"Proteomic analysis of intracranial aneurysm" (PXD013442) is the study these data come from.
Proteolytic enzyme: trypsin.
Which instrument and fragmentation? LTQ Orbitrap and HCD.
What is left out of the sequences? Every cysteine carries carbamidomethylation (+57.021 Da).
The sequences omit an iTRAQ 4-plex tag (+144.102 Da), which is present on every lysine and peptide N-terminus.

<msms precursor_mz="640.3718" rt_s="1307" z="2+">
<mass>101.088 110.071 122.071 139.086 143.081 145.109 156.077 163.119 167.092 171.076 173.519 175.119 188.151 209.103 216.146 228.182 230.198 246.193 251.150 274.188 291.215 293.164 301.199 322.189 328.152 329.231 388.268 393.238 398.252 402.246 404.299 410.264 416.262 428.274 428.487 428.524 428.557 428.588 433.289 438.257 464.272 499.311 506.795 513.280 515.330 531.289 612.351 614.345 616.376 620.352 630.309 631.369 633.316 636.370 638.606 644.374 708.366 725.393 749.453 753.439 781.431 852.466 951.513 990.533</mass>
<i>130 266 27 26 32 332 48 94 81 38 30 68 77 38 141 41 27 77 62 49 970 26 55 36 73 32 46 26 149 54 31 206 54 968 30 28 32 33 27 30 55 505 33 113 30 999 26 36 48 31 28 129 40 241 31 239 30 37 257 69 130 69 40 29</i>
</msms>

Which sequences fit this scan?
ALSDLHAHK
Estimated confidence: firm, 99%

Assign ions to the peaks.
- imm(H), 110.071
- intact tag, 145.109
- a1, 188.151
- internal HA, 209.103
- b1, 216.146
- internal LH, 251.150
- y1-NH3, 274.188
- y1, 291.215
- internal LHA, 322.189
- b2, 329.231
- a3, 388.268
- b3-H2O, 398.252
- y2-H2O, 410.264
- b3, 416.262
- y2, 428.274
- y3, 499.311
- b4-H2O, 513.280
- b4, 531.289
- a5, 616.376
- precursor-H2O²⁺, 631.369
- y4, 636.370
- b5, 644.374
- y5, 749.453
- a6, 753.439
- b6, 781.431
- b7, 852.466
- y7, 951.513